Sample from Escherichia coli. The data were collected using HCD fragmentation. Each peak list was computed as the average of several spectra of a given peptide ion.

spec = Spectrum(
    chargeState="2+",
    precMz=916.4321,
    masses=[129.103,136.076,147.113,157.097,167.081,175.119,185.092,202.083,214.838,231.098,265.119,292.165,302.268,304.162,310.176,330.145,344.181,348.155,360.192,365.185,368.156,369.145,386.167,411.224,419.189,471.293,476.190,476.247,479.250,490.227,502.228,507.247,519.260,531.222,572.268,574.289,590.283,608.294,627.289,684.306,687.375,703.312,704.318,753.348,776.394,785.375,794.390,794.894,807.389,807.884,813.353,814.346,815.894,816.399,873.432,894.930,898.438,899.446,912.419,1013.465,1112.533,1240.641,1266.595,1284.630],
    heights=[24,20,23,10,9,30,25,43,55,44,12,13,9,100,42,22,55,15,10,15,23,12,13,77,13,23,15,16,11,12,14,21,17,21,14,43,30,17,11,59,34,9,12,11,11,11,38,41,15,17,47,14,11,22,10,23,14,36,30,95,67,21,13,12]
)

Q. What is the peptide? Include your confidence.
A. SNPSY[+43.0058]KVTVEGHADER, confident

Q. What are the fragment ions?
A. 175.119 -> y_1, 304.162 -> y_2, 419.189 -> y_3, 490.227 -> y_4, 627.289 -> y_5, 684.306 -> y_6, 813.353 -> y_7, 912.419 -> y_8, 1013.465 -> y_9, 1112.533 -> y_10, 1240.641 -> y_11, 815.894 -> y_14^2, 202.083 -> b_2, 386.167 -> b_4, 807.389 -> y_14-17^2, 368.156 -> b_4-18, 369.145 -> b_4-17, 703.312 -> b_6-17, 519.260 -> internal-PSY[+43.0058]K, 136.076 -> Imm-Y, 807.884 -> y_14-17^2+i, 814.346 -> y_7+i

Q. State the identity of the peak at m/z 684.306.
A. mz=684.306; ion=y_6; description=the last 6 residues (GHADER), charge 1+

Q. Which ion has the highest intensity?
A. That's y_2 at m/z 304.162, in other words the last 2 residues (ER), charge 1+.

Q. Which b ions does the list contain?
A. b2 and b4.